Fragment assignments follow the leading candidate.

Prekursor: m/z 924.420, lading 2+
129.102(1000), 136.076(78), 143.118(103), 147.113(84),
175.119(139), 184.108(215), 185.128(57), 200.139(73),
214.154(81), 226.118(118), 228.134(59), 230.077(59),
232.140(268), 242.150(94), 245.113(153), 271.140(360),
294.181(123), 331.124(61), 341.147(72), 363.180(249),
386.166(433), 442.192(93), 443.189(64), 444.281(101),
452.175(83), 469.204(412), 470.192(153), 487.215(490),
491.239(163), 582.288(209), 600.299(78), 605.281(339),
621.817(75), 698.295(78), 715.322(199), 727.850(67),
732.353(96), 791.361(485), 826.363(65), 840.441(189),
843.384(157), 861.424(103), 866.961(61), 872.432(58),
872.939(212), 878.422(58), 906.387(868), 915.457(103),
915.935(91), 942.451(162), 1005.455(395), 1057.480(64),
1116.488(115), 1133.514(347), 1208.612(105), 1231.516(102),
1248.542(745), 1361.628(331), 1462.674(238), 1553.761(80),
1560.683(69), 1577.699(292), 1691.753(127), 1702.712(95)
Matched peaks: 175.119: y1, 232.140: y2, 363.180: y3, 491.239: y4, 605.281: y5, 791.361: y6, 906.387: y7, 1005.455: y8, 1133.514: y9, 1248.542: y10, 1361.628: y11, 1462.674: y12, 1577.699: y13, 1691.753: y14, 271.140: b2, 386.166: b3, 487.215: b4, 600.299: b5, 715.322: b6, 843.384: b7, 942.451: b8, 1057.480: b9, 1116.488: y9-NH3, 1231.516: y10-NH3, 1560.683: y13-NH3, 469.204: b4-H2O, 470.192: b4-NH3, 582.288: b5-H2O, 698.295: b6-NH3, 826.363: b7-NH3, 129.102: a1, 200.139: int(QV-CO), 228.134: int(QV), 230.077: int(ND), 331.124: int(NDT)
Peptide call: (+57.02)-VNDTLDQVDWNQMGR
How sure: fairly high
Calculated monoisotopic mass: 1846.8268 Da | Matched intensity: 76% | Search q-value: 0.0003 | Stretches of unproven order: none

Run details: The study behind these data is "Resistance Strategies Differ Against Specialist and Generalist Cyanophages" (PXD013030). Cleavage enzyme: trypsin. MS/MS on Q Exactive, fragmentation by HCD.